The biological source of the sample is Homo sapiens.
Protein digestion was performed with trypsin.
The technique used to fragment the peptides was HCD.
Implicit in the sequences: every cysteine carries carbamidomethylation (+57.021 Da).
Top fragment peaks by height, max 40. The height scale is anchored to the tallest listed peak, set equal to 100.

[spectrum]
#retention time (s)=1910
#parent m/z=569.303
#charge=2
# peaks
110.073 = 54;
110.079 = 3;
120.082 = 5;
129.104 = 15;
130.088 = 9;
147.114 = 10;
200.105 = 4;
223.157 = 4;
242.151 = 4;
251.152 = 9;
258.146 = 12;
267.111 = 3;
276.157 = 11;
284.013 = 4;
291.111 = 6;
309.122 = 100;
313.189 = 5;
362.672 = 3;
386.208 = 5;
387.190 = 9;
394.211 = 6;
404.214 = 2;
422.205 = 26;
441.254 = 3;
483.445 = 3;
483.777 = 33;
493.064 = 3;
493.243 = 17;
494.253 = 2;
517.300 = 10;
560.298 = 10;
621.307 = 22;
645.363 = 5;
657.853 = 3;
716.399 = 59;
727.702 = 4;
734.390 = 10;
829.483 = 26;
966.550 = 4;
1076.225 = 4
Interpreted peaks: [(147.114, "y1"), (276.157, "y2"), (404.214, "y3"), (517.300, "y4"), (645.363, "y5"), (716.399, "y6"), (829.483, "y7"), (966.550, "y8"), (483.777, "y8(2+)"), (309.122, "b2"), (422.205, "b3"), (493.243, "b4"), (621.307, "b5"), (734.390, "b6"), (129.104, "y1-H2O"), (130.088, "y1-NH3"), (258.146, "y2-H2O"), (386.208, "y3-H2O"), (387.190, "y3-NH3"), (291.111, "b2-H2O"), (394.211, "a3"), (560.298, "p-H2O(2+)"), (200.105, "internal-AQ"), (223.157, "internal-HL-CO"), (242.151, "internal-QL"), (251.152, "internal-HL"), (313.189, "internal-LAQ"), (110.073, "immonium H")]
Candidate peptides:
1) [Acetyl]-EHLAQLQEK	very strong
Mods: acetylation on the N-terminus; Chemical formula: C49H80N14O17; Bond coverage: 8 of 8; Organism: Homo sapiens